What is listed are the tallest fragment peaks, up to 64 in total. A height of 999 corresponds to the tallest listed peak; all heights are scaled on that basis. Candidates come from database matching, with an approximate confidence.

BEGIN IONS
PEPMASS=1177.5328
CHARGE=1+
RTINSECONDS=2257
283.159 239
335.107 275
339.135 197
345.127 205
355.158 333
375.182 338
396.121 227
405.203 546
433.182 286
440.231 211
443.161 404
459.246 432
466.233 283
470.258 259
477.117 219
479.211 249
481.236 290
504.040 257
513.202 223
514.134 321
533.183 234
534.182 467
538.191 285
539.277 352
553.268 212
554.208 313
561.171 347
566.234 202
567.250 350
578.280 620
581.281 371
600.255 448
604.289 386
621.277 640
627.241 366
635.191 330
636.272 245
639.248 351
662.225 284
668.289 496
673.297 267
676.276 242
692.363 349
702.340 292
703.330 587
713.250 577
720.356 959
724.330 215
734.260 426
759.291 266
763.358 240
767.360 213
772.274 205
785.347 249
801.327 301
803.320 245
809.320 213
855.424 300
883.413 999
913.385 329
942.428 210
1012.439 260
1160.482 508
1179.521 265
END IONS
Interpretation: VYSEVAAYEF (99%)
Modified residues: none | Formula: C56H76N10O18 | Theoretical neutral mass: 1176.5339 Da | Error: -7.1 ppm | Matched intensity: 23% | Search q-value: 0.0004 | Source protein: Developmentally-regulated GTP-binding protein 1 (DRG1, Q9Y295) | Order not shown by the fragments: V1-E4
Fragment annotation:
* 600.255 = y5
* 479.211 = b4
* 578.280 = b5
* 720.356 = b7
* 883.413 = b8
* 1012.439 = b9
* 702.340 = b7-H2O
* 692.363 = a7
* 855.424 = a8
* 1160.482 = prec-NH3

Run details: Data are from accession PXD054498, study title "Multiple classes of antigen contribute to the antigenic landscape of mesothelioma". The sample was sourced from Homo sapiens. Sample preparation did not include digestion with a protease. What were the spectra measured on? Bruker Daltonics timsTOF series.